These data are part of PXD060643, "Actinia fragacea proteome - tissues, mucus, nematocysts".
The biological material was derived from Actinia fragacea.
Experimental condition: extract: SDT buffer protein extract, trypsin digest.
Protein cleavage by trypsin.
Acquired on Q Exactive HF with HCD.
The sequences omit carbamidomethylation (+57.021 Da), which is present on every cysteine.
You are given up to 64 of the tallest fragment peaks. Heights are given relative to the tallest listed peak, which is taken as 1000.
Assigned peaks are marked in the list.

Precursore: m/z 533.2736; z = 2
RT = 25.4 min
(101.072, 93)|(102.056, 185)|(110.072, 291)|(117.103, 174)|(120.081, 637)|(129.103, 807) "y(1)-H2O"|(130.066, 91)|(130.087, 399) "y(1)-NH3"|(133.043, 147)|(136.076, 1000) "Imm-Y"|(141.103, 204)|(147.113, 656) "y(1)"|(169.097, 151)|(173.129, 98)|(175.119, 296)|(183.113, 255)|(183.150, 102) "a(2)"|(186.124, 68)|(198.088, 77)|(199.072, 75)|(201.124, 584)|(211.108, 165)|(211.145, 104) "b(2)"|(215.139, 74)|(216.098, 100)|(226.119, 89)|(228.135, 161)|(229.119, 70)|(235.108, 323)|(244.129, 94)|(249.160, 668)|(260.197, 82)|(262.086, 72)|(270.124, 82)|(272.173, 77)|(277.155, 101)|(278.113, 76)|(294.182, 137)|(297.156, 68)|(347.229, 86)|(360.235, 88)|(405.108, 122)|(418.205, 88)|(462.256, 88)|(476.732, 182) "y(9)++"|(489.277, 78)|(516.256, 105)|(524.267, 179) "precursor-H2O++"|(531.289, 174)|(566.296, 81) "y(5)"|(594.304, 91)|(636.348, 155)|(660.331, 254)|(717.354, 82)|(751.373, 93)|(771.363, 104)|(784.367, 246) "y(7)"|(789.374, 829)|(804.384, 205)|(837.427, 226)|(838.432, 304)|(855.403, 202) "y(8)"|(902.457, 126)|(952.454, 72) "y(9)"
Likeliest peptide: LPASMAANYK
Assignment confidence: 99%
Elemental formula: C47H76N12O14S | Error: +0.2 ppm | Intensity explained: 31% | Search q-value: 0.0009 | Source protein: KH domain-containing, RNA-binding, signal transduction-associated protein 2-like isoform X1 (LOC116292631, A0A6P8HJ11) | Residues the ladder does not order: S4-M5, A6-Y9